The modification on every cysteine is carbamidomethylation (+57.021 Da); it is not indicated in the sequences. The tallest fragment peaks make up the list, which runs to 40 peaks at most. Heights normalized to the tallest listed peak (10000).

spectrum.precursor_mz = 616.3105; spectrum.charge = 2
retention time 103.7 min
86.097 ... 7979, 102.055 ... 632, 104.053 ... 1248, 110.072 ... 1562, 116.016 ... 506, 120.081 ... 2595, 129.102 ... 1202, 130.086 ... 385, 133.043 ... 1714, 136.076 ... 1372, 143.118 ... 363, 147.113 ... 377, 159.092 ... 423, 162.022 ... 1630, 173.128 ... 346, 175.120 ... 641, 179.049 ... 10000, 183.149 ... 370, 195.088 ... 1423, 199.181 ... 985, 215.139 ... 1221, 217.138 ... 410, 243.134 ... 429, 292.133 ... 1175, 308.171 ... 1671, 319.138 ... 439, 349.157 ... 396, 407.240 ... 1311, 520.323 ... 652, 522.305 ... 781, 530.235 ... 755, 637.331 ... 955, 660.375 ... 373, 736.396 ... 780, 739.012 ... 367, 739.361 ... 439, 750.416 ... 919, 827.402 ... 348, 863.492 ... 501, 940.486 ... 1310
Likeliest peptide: GHIVLTDFGLC (very high, 99%)
Modified residues: only the fixed ones
Monoisotopic mass: 1230.6067 Da
Matched intensity: 66%
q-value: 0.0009
Source protein: Uncharacterized protein (NEMVEDRAFT_v1g115630, A7SEW2)
Protein positions: 210-220
Protein's organism: Nematostella vectensis
Measured neutral mass: 1230.606 Da
Specificity: one end was not made by the enzyme
Stretches of unproven order: G1-H2, T6-D7
Assignments: 179.049: y1+; 292.133: y2+; 349.157: y3+; 195.088: b2+; 308.171: b3+; 407.240: b4+; 520.323: b5+; 736.396: b7+; 940.486: b9+; 215.139: int(LT); 86.097: Imm-L/I; 110.072: Imm-H; 120.081: Imm-F; 133.043: Imm-C(cam)

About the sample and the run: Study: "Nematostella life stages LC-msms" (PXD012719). Sample origin: Nematostella vectensis. Protein digestion was performed with trypsin. The measurements used Q Exactive as the mass spectrometer and HCD for fragmentation.